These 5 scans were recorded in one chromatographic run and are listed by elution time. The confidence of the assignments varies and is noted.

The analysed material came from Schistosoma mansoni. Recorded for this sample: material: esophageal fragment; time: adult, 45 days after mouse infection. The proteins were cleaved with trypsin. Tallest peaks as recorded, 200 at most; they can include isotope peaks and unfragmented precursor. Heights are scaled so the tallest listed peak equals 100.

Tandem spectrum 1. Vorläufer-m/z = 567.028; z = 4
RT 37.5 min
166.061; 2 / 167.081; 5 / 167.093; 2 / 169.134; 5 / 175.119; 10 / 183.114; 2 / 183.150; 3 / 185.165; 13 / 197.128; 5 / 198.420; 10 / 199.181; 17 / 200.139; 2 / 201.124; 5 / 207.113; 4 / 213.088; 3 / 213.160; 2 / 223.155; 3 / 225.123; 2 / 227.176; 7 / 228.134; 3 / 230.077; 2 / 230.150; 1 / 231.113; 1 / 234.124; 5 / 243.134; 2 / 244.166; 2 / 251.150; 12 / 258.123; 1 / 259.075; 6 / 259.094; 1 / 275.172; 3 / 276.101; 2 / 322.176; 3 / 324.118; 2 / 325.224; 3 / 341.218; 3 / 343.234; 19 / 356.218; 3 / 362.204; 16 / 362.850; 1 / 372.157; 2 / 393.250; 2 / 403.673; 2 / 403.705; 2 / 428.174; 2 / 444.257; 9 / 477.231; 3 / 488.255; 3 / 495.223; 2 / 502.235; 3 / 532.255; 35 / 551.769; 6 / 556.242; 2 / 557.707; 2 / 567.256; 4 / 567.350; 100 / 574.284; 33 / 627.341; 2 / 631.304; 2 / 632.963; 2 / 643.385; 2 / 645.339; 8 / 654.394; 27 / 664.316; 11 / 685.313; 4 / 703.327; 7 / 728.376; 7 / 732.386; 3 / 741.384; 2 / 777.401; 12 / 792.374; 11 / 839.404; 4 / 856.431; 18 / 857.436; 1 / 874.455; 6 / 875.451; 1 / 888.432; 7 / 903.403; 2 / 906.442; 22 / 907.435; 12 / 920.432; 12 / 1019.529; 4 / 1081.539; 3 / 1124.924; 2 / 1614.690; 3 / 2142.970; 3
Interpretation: LHEDLSH[Carbamidomethyl]NVLVTM[Oxidation]EPDSGAK
Confidence in the match: 35%
Marked peaks: 200.139 (y2-H2O), 201.124 (y2-NH3), 223.155 (a2), 251.150 (b2), 275.172 (y3), 362.204 (y4), 477.231 (y5), 495.223 (b4), 502.235 (b8++), 551.769 (b9++), 574.284 (y6), 664.316 (b17+++), 685.313 (y7-H2O), 703.327 (y7)

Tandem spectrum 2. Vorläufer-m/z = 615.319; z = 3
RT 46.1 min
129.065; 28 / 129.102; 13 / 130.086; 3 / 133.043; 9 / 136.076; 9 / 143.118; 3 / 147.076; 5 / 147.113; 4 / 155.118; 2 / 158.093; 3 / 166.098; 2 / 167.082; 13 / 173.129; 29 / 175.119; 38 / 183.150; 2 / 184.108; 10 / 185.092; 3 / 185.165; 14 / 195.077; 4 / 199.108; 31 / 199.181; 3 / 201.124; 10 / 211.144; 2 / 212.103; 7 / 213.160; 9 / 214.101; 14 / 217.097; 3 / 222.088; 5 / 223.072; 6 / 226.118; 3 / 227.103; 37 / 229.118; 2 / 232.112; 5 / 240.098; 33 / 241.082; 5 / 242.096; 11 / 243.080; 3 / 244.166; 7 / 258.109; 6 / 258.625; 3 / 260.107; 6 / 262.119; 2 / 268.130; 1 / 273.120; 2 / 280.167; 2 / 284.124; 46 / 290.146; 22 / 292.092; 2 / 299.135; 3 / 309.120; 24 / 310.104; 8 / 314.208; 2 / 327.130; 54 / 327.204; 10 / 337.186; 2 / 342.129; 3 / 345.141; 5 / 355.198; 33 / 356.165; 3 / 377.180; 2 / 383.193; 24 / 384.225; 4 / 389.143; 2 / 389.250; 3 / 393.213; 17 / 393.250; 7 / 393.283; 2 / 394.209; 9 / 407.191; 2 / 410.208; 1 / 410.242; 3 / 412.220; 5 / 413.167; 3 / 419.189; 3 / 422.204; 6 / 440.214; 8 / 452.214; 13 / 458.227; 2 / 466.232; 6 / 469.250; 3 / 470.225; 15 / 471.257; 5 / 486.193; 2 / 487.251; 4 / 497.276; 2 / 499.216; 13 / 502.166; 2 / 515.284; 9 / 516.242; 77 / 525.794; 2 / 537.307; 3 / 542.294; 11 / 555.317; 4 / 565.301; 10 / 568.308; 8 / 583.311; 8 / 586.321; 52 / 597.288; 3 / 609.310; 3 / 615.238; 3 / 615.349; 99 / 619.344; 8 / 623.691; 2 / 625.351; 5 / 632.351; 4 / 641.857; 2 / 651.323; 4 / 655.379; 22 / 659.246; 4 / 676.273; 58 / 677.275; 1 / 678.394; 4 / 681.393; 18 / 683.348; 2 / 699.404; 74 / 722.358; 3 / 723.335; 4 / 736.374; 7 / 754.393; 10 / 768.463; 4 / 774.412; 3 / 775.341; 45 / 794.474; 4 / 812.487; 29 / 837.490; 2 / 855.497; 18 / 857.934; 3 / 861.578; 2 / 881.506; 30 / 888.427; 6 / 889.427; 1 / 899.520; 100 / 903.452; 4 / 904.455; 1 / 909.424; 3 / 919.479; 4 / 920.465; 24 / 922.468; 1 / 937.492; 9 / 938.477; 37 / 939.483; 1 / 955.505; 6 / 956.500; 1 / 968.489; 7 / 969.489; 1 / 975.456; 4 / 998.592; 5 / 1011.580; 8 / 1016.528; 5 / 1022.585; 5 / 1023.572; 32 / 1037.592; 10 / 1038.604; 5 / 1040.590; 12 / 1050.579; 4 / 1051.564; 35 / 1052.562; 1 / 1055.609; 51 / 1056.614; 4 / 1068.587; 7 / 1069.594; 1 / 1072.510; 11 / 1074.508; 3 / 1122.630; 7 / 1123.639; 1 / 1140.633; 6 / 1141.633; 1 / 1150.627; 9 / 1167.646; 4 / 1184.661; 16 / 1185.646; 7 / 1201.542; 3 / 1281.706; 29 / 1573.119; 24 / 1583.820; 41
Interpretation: QMILREPSIVC[Carbamidomethyl]PEDR via the M+1 peak
Confidence in the match: 90%
Theoretical neutral mass: 1841.9128 Da | Cleavages seen: 11 of 14 | Organism: Schistosoma mansoni
Marked peaks: 133.043 (imm(C(cam))), 158.093 (y1-NH3), 175.119 (y1), 232.112 (a2), 242.096 (b2-H2O), 243.080 (b2-NH3), 258.625 (y4++), 260.107 (b2), 273.120 (y2-NH3), 290.146 (y2), 342.129 (int PED), 356.165 (b3-NH3), 419.189 (y3), 469.250 (b4-NH3), 499.216 (y4-NH3), 516.242 (y4), 525.794 (b9-H2O++), 609.310 (precursor-NH3+++), 625.351 (b5-NH3), 659.246 (y5-NH3), 676.273 (y5), 677.275 (y5 13C), 754.393 (b6-NH3), 775.341 (y6), 857.934 (y14++), 888.427 (y7), 889.427 (y7 13C), 937.492 (b8-H2O), 938.477 (b8-NH3), 939.483 (b8-NH3 13C), 955.505 (b8), 956.500 (b8 13C), 975.456 (y8), 1040.590 (a9), 1050.579 (b9-H2O), 1051.564 (b9-NH3), 1052.562 (b9-NH3 13C), 1068.587 (b9), 1069.594 (b9 13C), 1072.510 (y9), 1150.627 (b10-NH3), 1167.646 (b10), 1583.820 (y13)

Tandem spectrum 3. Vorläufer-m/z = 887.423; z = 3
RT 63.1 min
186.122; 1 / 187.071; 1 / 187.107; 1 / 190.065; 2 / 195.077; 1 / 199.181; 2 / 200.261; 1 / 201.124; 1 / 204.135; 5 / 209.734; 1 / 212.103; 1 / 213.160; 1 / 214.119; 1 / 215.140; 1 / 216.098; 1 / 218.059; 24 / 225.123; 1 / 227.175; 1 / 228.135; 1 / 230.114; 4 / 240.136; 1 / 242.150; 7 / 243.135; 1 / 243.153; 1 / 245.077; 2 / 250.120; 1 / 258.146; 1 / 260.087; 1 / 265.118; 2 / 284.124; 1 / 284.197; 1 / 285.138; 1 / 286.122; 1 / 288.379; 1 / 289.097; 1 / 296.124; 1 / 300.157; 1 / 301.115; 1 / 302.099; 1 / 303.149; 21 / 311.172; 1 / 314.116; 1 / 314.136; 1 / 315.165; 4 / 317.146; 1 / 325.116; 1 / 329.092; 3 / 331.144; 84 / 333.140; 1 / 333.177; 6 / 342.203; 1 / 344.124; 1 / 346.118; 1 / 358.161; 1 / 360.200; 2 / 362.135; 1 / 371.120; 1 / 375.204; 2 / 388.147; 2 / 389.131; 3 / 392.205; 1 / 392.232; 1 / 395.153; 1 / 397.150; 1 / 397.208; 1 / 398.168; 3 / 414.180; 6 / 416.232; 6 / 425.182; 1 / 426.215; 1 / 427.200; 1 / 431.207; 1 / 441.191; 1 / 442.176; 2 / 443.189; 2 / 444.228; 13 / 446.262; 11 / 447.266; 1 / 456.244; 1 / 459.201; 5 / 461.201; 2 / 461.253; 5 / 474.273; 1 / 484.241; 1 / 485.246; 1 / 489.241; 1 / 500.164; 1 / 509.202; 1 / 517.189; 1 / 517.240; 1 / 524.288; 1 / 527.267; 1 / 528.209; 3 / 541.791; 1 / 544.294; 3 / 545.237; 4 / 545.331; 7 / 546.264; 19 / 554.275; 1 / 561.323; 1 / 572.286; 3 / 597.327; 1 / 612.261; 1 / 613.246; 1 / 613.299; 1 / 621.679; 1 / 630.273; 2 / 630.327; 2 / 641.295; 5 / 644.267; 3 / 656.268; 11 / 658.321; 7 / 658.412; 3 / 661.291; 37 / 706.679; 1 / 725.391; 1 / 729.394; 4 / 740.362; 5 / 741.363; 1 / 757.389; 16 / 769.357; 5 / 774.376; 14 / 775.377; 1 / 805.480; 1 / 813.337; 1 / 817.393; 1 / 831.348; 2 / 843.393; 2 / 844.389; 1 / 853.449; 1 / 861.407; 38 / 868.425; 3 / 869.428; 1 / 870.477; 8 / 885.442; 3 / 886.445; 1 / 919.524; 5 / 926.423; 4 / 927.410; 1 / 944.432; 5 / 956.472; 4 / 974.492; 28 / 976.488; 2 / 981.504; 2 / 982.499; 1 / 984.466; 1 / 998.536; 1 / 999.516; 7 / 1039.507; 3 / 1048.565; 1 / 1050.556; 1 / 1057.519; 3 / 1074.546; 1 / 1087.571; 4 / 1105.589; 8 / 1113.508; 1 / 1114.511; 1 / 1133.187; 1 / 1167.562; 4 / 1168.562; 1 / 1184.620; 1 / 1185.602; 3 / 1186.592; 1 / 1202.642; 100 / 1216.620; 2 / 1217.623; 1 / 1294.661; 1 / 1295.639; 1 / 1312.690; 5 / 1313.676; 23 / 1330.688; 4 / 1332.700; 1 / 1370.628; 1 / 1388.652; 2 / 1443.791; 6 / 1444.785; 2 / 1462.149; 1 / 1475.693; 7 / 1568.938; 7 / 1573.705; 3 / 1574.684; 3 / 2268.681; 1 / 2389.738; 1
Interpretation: TQSGSPSEGILQSGDEILSIN[Deamidated]GENAR
Confidence in the match: 99%
Theoretical neutral mass: 2659.2573 Da | Cleavages seen: 16 of 25 | Organism: Schistosoma mansoni
Marked peaks: 187.071 (int EG), 199.181 (int IL-CO), 201.124 (int LS), 212.103 (b2-H2O), 215.140 (int EI-CO), 216.098 (int QS), 225.123 (int EI-H2O), 227.175 (int IL), 230.114 (b2), 242.150 (int LQ), 243.135 (int EI), 243.153 (int LQ 13C), 245.077 (int DE), 260.087 (int SGD), 284.197 (int GIL), 296.124 (int PSE-H2O), 300.157 (int EGI), 301.115 (int GEN), 302.099 (int GDE), 314.136 (int PSE), 317.146 (b3), 358.161 (int DEI), 360.200 (y3), 388.147 (int QSGD), 389.131 (int SGDE), 431.207 (y8++), 443.189 (b5-H2O), 461.201 (b5), 484.241 (int PSEGI), 485.246 (int PSEGI 13C), 489.241 (y4), 544.294 (y10++), 546.264 (y5), 597.327 (int PSEGIL), 644.267 (y6-NH3), 661.291 (y6), 774.376 (y7), 775.377 (y7 13C), 813.337 (b9-H2O), 831.348 (b9), 843.393 (y8-H2O), 844.389 (y8-H2O 13C), 861.407 (y8), 926.423 (b10-H2O), 927.410 (b10-NH3), 944.432 (b10), 974.492 (y9), 1039.507 (b11-H2O), 1057.519 (b11), 1087.571 (y10), 1167.562 (b12-H2O), 1168.562 (b12-H2O 13C), 1216.620 (y11), 1217.623 (y11 13C), 1475.693 (y14), 1573.705 (b16)

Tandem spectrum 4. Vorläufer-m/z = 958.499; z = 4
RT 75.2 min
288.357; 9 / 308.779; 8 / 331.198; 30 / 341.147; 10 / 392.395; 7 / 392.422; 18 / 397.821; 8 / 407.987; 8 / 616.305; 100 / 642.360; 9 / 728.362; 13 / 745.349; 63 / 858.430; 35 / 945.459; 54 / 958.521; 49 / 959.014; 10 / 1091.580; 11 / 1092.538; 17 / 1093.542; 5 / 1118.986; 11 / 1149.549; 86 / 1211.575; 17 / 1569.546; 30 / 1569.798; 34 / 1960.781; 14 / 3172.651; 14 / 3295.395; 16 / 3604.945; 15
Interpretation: AFGPGLVGGVVNKPAVFVVETN[Deamidated]GETGALGFSIEGPSEAR
Confidence in the match: 30%
Other contenders: AFGPGLVGGVVNKPAVFVVETNGETGALGFSIEGPSEAR via the M+1 peak (25%); AFGPGLVGGVVN[Deamidated]KPAVFVVETNGETGALGFSIEGPSEAR (5%)
Marked peaks (top candidate): 616.305 (y6), 642.360 (b7), 745.349 (y7), 858.430 (y8), 945.459 (y9), 1092.538 (y10), 1093.542 (y10 13C), 1149.549 (y11)

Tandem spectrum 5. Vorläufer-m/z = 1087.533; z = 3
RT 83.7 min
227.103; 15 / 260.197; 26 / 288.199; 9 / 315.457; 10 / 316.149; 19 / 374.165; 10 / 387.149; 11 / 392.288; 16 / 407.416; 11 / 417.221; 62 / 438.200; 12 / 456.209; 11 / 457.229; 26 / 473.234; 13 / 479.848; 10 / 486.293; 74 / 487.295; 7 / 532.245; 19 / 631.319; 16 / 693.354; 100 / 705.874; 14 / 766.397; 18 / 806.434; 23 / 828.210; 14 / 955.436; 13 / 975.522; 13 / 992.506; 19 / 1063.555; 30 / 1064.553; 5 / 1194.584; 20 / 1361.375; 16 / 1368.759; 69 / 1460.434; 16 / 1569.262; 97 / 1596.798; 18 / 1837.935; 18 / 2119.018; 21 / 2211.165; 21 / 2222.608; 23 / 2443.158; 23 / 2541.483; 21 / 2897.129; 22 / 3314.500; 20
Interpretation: ATSNVFGMFPQNQIQEFKEAFSLIDQNR via the M+1 peak
Confidence in the match: 70%
Other contenders: ATSNVFGMFPQN[Deamidated]QIQEFKEAFSLIDQNR (10%)
Marked peaks (top candidate): 374.165 (b4), 417.221 (y3), 456.209 (b5-NH3), 473.234 (b5), 532.245 (y4), 955.436 (b9), 992.506 (y8), 1063.555 (y9), 1064.553 (y9 13C), 1596.798 (y13), 1837.935 (y15)